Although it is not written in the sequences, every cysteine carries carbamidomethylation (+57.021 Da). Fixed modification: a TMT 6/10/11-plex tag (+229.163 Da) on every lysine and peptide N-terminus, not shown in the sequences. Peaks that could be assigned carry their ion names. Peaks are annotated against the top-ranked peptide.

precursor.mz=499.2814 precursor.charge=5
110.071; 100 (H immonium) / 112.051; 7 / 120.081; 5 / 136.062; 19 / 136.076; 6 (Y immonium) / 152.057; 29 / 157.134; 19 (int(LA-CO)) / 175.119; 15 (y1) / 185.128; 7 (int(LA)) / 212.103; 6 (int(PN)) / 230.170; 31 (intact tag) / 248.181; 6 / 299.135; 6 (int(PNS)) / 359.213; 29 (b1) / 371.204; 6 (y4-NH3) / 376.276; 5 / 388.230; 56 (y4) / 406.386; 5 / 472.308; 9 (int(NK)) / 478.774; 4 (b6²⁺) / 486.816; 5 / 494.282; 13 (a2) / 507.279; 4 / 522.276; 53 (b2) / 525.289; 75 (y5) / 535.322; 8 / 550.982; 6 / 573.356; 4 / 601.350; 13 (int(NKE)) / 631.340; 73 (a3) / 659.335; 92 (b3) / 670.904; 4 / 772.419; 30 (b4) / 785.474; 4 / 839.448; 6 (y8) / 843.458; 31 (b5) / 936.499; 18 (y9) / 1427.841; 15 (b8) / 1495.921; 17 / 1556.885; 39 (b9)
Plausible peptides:
1. EYHLAINKEPNSLHGGVR (near certain, 99%)
Monoisotopic mass: 2491.3701 Da; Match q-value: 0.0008; Stretches of unproven order: N7-K8, N11-L13, G15-V17

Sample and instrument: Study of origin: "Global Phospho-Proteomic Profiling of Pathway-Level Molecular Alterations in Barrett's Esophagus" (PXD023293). Organism: Homo sapiens. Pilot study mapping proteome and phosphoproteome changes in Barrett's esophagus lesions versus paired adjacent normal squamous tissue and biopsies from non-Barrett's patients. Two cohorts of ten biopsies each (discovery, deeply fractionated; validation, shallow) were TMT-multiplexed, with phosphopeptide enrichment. Proteins were digested with trypsin. Instrument of acquisition: Q Exactive HF-X. The peak lists were processed by MaxQuant, which moves fragments of known charge to their 1+ m/z.